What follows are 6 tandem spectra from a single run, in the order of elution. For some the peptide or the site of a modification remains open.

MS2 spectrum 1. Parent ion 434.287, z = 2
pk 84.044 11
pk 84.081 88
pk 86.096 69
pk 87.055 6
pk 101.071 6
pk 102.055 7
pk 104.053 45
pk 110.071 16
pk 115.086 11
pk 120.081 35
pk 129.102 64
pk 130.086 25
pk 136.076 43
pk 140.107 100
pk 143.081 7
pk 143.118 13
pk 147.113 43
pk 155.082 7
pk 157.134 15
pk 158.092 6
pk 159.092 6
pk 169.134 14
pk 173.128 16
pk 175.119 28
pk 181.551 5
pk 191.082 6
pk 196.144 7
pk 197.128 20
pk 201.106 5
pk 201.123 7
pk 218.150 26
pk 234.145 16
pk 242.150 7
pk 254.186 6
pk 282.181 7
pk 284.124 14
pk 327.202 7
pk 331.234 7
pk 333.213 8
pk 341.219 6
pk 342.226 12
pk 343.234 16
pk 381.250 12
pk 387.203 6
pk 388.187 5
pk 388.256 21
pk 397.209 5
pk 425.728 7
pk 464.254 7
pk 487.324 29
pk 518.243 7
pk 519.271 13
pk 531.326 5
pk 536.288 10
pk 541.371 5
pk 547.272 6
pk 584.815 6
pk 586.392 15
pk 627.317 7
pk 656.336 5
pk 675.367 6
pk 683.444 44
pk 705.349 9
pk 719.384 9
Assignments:
84.081 → Imm-K-NH3
129.102 → y1-H2O
130.086 → y1-NH3
147.113 → y1
157.134 → a1
254.186 → a2
282.181 → b2
331.234 → y2
341.219 → int. VGK[Propionyl]
342.226 → y6^2
381.250 → b3
388.256 → y3
487.324 → y4
586.392 → y5
683.444 → y6
Best candidate: K[Propionyl]PVVGK[Propionyl]K
How sure: more likely than not, 75%
Other contenders: [Propionyl]-KPVVGK[Propionyl]K - less likely, 15%
These differ only in where the modification sits.
Protein's organism: Homo sapiens

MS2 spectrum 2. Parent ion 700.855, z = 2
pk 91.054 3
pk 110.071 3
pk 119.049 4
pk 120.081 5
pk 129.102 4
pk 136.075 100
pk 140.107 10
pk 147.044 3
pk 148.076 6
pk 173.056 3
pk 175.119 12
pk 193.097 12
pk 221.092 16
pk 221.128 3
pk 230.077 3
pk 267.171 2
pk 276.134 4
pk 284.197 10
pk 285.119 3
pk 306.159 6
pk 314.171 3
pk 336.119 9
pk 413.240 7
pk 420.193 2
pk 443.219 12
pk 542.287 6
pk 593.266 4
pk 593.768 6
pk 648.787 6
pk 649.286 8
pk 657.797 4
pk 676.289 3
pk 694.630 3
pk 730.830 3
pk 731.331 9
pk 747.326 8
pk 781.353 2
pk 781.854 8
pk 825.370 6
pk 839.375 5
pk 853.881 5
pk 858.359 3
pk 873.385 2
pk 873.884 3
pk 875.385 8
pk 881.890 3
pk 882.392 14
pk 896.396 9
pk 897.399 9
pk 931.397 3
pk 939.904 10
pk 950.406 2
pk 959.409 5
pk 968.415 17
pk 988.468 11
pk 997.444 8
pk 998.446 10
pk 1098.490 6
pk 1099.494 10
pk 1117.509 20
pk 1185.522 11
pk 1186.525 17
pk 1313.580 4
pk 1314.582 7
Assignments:
175.119 → y1
267.171 → b2-NH3
284.197 → b2
413.240 → b3
676.289 → y5
747.326 → y6
858.359 → y7-NH3
875.385 → y7
988.468 → y8
1099.494 → y9-H2O
1117.509 → y9
Best candidate: VK[Propionyl]ELQAEQEDR
How sure: highly likely, 90%
Molecular formula: C58H97N17O23 | Theoretical neutral mass: 1399.6943 Da | Intensity explained: 18% | Protein's organism: Homo sapiens | Stretches of unproven order: V1-K2, E7-D10

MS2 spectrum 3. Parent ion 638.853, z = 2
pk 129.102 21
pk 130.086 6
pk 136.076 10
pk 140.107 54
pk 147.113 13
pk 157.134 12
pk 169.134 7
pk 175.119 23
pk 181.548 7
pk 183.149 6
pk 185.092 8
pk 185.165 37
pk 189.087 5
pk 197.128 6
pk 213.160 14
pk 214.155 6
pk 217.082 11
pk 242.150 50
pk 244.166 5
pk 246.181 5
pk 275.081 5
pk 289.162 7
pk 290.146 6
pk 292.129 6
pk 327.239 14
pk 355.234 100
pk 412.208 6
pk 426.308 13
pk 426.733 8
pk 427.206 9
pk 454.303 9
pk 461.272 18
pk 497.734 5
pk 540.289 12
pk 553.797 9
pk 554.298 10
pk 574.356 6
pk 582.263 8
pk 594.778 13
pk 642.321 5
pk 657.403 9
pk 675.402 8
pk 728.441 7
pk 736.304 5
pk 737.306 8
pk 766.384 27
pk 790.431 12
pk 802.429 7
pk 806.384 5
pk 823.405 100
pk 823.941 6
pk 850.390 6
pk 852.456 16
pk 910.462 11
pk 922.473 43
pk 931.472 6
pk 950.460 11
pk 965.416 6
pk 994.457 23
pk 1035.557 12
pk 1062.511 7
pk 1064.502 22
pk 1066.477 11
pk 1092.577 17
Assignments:
157.134 → a1
175.119 → y1
185.165 → int. LV-CO
213.160 → int. LV
214.155 → a2
242.150 → b2
290.146 → y2
327.239 → a3
355.234 → b3
412.208 → y7^2
426.308 → a4
427.206 → y3
454.303 → b4
540.289 → y4
766.384 → y6
806.384 → y7-NH3
823.405 → y7
922.473 → y8
1035.557 → y9
1092.577 → y10
Best candidate: K[Propionyl]GLVGPELHDR
How sure: highly likely, 90%
Molecular formula: C56H93N17O17 | Theoretical neutral mass: 1275.6935 Da | Intensity explained: 53% | Protein's organism: Homo sapiens | Stretches of unproven order: P6-E7

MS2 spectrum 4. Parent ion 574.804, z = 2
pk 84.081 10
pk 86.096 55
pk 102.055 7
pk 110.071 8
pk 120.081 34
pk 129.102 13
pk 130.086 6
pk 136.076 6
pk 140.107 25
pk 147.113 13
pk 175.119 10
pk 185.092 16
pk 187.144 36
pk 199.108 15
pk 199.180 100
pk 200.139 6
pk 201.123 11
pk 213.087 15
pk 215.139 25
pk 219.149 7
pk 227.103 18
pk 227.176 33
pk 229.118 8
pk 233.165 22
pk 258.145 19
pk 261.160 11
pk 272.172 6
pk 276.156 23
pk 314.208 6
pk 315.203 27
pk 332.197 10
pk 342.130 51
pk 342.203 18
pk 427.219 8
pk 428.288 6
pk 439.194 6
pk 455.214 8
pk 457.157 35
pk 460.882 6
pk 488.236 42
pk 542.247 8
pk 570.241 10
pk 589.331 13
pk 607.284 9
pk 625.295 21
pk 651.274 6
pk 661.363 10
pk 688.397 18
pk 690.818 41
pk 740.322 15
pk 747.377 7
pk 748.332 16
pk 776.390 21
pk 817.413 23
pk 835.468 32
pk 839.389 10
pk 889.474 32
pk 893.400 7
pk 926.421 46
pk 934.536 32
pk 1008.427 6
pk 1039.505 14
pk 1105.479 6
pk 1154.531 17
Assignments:
84.081 → Imm-K-NH3
86.096 → Imm-L/I
102.055 → Imm-E
120.081 → Imm-F
129.102 → y1-H2O
130.086 → y1-NH3
147.113 → y1
200.139 → y2-H2O
201.123 → y2-NH3
315.203 → y3
332.197 → b2
428.288 → y4
817.413 → y7
Best candidate: FK[Propionyl]EMELPAK
How sure: more likely than not, 70%

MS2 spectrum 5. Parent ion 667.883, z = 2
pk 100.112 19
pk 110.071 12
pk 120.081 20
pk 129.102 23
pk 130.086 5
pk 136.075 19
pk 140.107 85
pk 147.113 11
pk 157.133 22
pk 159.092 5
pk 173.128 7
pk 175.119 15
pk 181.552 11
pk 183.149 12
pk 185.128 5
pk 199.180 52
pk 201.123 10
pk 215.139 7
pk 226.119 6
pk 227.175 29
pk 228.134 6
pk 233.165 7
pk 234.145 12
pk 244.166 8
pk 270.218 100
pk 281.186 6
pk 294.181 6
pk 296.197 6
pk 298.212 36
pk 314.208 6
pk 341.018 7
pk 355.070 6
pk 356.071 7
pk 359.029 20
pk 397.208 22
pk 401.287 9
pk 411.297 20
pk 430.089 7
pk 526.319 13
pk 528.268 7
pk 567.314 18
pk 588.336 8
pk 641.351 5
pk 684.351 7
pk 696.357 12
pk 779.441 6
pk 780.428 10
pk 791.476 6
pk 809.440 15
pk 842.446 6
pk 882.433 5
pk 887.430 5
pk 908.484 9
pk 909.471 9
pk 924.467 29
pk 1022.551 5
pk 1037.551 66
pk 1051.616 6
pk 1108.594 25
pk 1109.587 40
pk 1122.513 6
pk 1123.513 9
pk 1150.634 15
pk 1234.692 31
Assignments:
129.102 → y1-H2O
130.086 → y1-NH3
136.075 → Imm-Y
147.113 → y1
157.133 → a1
199.180 → int. LL-CO
227.175 → int. LL
234.145 → y2
270.218 → a2
281.186 → b2-NH3
298.212 → b2
397.208 → y3
411.297 → b3
526.319 → b4
567.314 → y5
696.357 → y6
809.440 → y7
924.467 → y8
1037.551 → y9
1150.634 → y10
Best candidate: K[Propionyl]LLDIEGLYSK
How sure: highly likely, 90%
Molecular formula: C62H103N13O19 | Theoretical neutral mass: 1333.7493 Da | Intensity explained: 50% | Protein's organism: Homo sapiens | Stretches of unproven order: G7-L8

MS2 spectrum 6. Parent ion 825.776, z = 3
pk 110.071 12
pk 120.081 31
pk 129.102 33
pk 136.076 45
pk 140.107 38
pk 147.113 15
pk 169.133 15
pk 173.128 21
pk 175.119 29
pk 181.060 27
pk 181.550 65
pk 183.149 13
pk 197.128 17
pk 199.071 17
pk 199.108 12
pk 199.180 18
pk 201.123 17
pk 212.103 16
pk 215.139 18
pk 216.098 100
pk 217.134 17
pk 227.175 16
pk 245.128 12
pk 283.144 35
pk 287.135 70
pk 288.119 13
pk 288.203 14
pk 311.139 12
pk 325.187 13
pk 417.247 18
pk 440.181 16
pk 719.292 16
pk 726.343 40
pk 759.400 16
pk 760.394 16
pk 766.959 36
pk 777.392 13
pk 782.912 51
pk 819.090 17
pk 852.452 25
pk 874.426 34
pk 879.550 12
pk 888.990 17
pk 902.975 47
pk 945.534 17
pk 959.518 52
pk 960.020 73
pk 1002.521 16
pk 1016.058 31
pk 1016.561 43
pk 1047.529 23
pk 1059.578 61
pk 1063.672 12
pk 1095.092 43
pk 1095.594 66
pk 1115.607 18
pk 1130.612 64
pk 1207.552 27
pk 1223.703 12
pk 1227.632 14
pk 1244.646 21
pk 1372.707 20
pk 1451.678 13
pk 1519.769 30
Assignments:
120.081 → Imm-F
173.128 → int. SI-CO
175.119 → y1
197.128 → int. LT-H2O
199.071 → b2-NH3
199.180 → int. IL-CO
201.123 → int. SI
215.139 → int. LT
216.098 → b2
227.175 → int. IL
287.135 → b3
288.203 → y2
417.247 → y3
759.400 → y6
760.394 → y12^2
852.452 → y13^2
874.426 → y7
902.975 → y14^2
959.518 → y15^2
960.020 → y15^2+i
1002.521 → y8
1016.058 → y16^2
1016.561 → y16^2+i
1059.578 → y17^2
1095.092 → y18^2
1095.594 → y18^2+i
1115.607 → y9
1130.612 → y19^2
1227.632 → y10-NH3
1244.646 → y10
1372.707 → y11
1519.769 → y12
Best candidate: SQAASILTK[Propionyl]FQELKDVQDELR
How sure: highly likely, 90%
Molecular formula: C108H179N29O37 | Theoretical neutral mass: 2474.3017 Da | Intensity explained: 60% | Protein's organism: Homo sapiens | Stretches of unproven order: S1-Q2, V16-D18

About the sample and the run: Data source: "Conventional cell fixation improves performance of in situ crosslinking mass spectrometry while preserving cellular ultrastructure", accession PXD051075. Organisms in this study: Escherichia coli and Homo sapiens. Conditions of this sample: strain: A549; material: cells; treatment: 4% formaldehyde fixation; dose: 1 mM labeling reagent; time: 30 min labeling; medium: Ham's F-12K with 10% FBS. The protein sample was treated with trypsin for digestion. Measured on Orbitrap Eclipse (HCD).